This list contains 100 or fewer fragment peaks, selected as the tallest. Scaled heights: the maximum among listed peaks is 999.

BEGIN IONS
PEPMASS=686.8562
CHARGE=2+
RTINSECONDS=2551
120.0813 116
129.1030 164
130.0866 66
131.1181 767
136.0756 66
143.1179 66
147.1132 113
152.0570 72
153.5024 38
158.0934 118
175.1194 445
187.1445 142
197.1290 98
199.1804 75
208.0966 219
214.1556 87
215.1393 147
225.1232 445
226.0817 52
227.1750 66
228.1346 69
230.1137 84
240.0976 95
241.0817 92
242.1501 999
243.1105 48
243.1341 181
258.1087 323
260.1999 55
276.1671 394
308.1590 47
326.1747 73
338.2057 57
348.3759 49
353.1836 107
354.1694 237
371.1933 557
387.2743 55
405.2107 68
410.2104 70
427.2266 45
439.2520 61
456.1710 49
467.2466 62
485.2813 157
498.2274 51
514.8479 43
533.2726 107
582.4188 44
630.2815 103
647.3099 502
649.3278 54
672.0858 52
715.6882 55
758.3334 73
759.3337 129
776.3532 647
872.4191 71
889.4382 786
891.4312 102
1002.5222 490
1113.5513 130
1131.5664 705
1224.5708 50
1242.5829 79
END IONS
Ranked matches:
* LQELLENQETR (secure, 99%)
Modifications: none; Chemical formula: C57H97N17O22; Error: -1.1 ppm; Explained intensity: 70%; Backbone bonds with an ion: 9 of 10; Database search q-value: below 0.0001; Source protein: Type VI secretion system contractile sheath small subunit (PMI0749, B4ET61); Species: Proteus mirabilis; Measured neutral mass: 1371.698 Da
Peak annotations:
158.0934 → y1-NH3
175.1194 → y1
199.1804 → int LL-CO
214.1556 → a2
215.1393 → int EL-CO
225.1232 → b2-NH3
227.1750 → int LL
230.1137 → int QE-CO
240.0976 → int QE-H2O
242.1501 → b2
243.1105 → int NQ
243.1341 → int EL
258.1087 → int QE
276.1671 → y2
353.1836 → b3-H2O
354.1694 → b3-NH3
371.1933 → b3
405.2107 → y3
467.2466 → b4-NH3
533.2726 → y4
630.2815 → y5-NH3
647.3099 → y5
759.3337 → y6-NH3
776.3532 → y6
872.4191 → y7-NH3
889.4382 → y7
1002.5222 → y8
1113.5513 → y9-H2O
1131.5664 → y9

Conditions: Organisms in this study: Candida albicans and Proteus mirabilis HI4320. Sample details: strain: HI4320; medium: KBM cell culture medium; treatment: none (unconditioned medium); time: 5 h. Protease used: trypsin. Note that the instrument was Q Exactive HF.